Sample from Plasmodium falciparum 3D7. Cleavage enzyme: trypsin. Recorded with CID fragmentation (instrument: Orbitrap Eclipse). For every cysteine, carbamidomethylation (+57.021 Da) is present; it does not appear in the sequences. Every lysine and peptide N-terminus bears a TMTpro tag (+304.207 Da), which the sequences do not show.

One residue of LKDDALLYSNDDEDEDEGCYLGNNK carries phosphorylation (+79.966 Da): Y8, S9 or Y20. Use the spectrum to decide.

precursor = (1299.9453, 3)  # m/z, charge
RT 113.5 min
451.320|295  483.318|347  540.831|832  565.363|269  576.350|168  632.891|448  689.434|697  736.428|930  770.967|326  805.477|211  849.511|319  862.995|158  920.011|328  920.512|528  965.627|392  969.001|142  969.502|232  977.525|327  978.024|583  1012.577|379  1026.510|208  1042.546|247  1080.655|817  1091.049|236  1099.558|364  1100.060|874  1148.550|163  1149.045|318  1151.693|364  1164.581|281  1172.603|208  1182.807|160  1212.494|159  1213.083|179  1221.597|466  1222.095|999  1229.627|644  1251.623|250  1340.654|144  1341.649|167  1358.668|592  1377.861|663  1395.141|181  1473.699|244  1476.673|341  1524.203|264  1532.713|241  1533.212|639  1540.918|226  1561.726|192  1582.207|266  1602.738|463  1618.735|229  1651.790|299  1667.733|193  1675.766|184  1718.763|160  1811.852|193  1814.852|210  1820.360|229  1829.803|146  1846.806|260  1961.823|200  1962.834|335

The modification resides on S9; written in full, LKDDALLYS(ph)NDDEDEDEGCYLGNNK. It is S9, and not Y8, that fits b8 2+ at 770.967 and b8 at 1540.918. Agreement with y8 at 1229.627, y9 at 1358.668 and y11 at 1602.738 is found for S9 but not for Y20.

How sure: firm
Peak assignments: y1 (451.320), b3 2+ (483.318), b4 2+ (540.831), y2 (565.363), b5 2+ (576.350), b6 2+ (632.891), b7 2+ (689.434), y4 (736.428), b8 2+ (770.967), b9-H3PO4 2+ (805.477), y5 (849.511), b11-H3PO4 2+ (920.011), b11-H3PO4 2+ isotope (920.512), b3 (965.627), b11 2+ (969.001), b11 2+ isotope (969.502), b12-H3PO4 2+ (977.525), b12-H3PO4 2+ isotope (978.024), y6 (1012.577), b12 2+ (1026.510), b4 (1080.655), b14-H3PO4 2+ (1099.558), b14-H3PO4 2+ isotope (1100.060), b14 2+ (1148.550), b14 2+ isotope (1149.045), b5 (1151.693), y7 (1172.603), b16-H3PO4 2+ (1221.597), b16-H3PO4 2+ isotope (1222.095), y8 (1229.627), y9-H2O (1340.654), y9-NH3 (1341.649), y9 (1358.668), b7 (1377.861), y10 (1473.699), b21-H3PO4 2+ (1532.713), b21-H3PO4 2+ isotope (1533.212), b8 (1540.918), y11 (1602.738), y13 (1846.806), y14 (1961.823), y14 isotope (1962.834)